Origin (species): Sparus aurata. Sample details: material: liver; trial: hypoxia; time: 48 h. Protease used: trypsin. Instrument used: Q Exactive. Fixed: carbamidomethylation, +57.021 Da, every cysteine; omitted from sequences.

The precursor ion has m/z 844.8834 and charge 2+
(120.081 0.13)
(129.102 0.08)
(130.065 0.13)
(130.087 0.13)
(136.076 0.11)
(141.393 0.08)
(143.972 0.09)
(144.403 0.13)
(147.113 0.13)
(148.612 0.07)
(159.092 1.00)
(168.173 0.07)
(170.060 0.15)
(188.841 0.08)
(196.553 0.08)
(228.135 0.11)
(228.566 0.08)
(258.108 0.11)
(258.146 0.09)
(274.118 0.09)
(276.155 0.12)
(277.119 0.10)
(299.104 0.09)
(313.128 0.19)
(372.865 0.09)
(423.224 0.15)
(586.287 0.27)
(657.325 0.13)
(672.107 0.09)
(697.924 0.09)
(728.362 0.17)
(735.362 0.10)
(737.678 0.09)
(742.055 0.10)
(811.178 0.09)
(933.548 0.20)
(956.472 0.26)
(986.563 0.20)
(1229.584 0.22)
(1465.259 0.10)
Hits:
1. GSWESWIDAAYFEK | 0.99
Modifications: none
Formula: C80H105N17O24
Calculated monoisotopic mass: 1687.7518 Da
Precursor error: +0.2 ppm
Matched intensity: 60%
Cleavages seen: 8 of 13
Source protein: Xanthine dehydrogenase/oxidase (LOC115577014, A0A671YSL1)
Species: Sparus aurata
Stretches of unproven order: G1-E4, S5-W6, I7-D8
Identified fragments: immonium F (120.081), y1-H2O (129.102), y1-NH3 (130.087), immonium Y (136.076), y1 (147.113), immonium W (159.092), internal DAA (258.108), y2-H2O (258.146), internal SW (274.118), y2 (276.155), internal FE (277.119), b3-H2O (313.128), y3 (423.224), y4 (586.287), y5 (657.325), y6 (728.362), y8 (956.472), y10 (1229.584)